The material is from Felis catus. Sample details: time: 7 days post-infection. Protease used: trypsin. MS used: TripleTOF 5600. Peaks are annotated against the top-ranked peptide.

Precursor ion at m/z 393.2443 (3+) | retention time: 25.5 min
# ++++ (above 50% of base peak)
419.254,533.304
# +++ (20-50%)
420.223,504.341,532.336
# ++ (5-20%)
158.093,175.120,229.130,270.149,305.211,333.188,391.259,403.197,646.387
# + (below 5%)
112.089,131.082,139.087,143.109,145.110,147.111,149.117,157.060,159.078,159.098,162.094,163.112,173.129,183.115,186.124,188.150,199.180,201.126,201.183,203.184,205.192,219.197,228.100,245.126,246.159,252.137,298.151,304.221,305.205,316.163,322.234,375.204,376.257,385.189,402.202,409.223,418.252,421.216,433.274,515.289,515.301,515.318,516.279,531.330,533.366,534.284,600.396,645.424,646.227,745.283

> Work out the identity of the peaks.
175.12 is y1 +R, 246.16 is y2 +A, 333.19 is y3 +S, 420.22 is y4 +S, 533.30 is y5 +L, 646.39 is y6 +I, 419.25 is b1 +[+304.2054]-N, 532.34 is b2 +L, 645.42 is b3 +I, 158.09 is y1-NH3, 229.13 is y2-NH3, 316.16 is y3-NH3, 402.20 is y4-H2O, 403.20 is y4-NH3, 515.29 is y5-H2O, 516.28 is y5-NH3, 515.32 is b2-NH3, 391.26 is a1, 504.34 is a2, 131.08 is int. SA-CO, 159.08 is int. SA, 305.21 is intact tag, 159.10 is y1-NH3 M+1

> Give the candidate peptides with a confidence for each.
[+304.2054]-NLILSSAR (confidence 99%)